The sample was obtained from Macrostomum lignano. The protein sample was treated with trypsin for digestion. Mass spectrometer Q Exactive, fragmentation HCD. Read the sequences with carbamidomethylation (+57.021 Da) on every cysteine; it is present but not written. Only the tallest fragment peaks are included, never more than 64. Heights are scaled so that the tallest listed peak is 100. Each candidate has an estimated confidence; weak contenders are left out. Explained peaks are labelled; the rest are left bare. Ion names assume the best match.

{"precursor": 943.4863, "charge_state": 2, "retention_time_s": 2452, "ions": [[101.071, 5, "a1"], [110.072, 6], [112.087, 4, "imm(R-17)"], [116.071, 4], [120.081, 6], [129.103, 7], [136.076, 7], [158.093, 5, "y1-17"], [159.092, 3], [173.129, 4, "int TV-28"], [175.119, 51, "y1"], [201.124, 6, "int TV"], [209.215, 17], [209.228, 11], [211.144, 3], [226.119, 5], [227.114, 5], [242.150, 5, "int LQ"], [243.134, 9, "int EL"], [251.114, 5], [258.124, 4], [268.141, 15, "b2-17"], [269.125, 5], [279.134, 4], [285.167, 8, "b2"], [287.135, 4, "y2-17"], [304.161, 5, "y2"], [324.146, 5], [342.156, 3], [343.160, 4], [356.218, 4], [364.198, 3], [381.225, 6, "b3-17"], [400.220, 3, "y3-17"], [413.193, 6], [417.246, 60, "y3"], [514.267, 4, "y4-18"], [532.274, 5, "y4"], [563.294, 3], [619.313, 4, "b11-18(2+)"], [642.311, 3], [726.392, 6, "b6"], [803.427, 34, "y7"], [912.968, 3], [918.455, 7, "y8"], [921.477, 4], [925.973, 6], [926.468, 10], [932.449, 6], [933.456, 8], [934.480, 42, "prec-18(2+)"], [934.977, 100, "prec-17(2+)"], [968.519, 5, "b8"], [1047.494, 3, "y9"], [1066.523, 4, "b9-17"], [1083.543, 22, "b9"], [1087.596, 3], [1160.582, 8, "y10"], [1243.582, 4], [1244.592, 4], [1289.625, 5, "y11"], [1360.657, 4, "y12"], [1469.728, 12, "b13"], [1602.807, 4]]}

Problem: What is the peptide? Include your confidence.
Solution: QRLQAELEDATVDLER
Confidence: almost certain, 99%

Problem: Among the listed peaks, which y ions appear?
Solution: y1, y2, y3, y4, y7, y8, y9, y10, y11 and y12.

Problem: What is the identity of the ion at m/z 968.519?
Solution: It is b8 at m/z 968.519: the first 8 residues (QRLQAELE), charge 1+.